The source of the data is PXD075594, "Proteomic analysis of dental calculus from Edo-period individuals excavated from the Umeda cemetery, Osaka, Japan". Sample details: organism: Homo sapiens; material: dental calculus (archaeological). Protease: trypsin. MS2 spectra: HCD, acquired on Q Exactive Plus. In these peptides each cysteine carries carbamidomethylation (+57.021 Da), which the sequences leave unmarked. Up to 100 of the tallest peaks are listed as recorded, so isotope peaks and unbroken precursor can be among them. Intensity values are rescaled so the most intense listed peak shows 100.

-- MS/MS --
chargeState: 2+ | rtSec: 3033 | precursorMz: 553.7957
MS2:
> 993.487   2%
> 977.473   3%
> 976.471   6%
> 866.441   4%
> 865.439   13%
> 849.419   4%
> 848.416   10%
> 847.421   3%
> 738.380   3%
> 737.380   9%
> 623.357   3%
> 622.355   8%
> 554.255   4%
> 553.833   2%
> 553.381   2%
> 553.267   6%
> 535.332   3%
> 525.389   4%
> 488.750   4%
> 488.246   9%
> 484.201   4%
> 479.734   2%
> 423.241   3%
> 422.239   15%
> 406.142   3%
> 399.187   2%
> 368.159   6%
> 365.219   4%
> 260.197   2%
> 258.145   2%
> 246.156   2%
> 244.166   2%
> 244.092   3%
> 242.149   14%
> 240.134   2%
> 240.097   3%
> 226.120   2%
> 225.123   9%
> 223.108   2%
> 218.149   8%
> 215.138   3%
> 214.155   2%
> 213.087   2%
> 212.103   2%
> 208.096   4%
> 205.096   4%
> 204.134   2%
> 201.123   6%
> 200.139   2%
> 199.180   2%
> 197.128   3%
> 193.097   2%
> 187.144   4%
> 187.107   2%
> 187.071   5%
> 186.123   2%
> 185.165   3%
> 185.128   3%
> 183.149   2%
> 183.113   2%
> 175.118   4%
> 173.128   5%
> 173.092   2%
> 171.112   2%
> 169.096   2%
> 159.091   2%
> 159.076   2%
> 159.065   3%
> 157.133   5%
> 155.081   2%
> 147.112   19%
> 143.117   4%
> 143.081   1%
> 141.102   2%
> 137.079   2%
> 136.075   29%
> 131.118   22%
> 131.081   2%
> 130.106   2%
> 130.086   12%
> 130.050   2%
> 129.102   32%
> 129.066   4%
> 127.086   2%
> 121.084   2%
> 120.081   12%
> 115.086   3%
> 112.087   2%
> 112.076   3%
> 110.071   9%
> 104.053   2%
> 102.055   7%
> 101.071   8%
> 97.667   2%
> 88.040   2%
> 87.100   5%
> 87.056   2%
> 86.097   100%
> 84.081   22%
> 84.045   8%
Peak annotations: y(1) +K = 147.112 | y(2) +A = 218.149 | y(3) +F = 365.219 | y(4) +G = 422.239 | y(6) +SI = 622.355 | y(7) +D = 737.380 | y(8) +Q = 865.439 | b(2) +LQ = 242.149 | y(1)-H2O = 129.102 | y(1)-NH3 = 130.086 | y(2)-H2O = 200.139 | y(2)-NH3 = 201.123 | y(8)-H2O = 847.421 | y(8)-NH3 = 848.416 | y(9)-NH3 = 976.471 | y(9)-H2O++ = 488.246 | b(2)-NH3 = 225.123 | a(2) = 214.155 | internal IG-CO = 143.117 | internal IG = 171.112 | internal GF = 205.096 | internal SIG-H2O = 240.134 | internal QD = 244.092 | internal SIG = 258.145 | imm Q-NH3 = 84.045 | imm K-NH3 = 84.081 | imm L/I = 86.097 | imm D = 88.040 | imm Q = 101.071 | imm F = 120.081 | imm L/I isotope = 87.100 | imm F isotope = 121.084 | y(1)-H2O isotope = 130.106 | y(4) isotope = 423.241 | y(9)-H2O++ isotope = 488.750 | y(6) isotope = 623.357 | y(7) isotope = 738.380 | y(8)-NH3 isotope = 849.419 | y(8) isotope = 866.441 | y(9)-NH3 isotope = 977.473
Ranked matches: {"LQQDSIGFAK": "firm"}
PTMs: none | Formula: C49H79N13O16 | Precursor mass error: +0.1 ppm | Explained intensity: 64% | Bond coverage: 7 of 9 | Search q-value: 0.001 | Precursor neutral mass: 1105.577 Da | Order not fixed by the main ion series: L1-Q2, S5-I6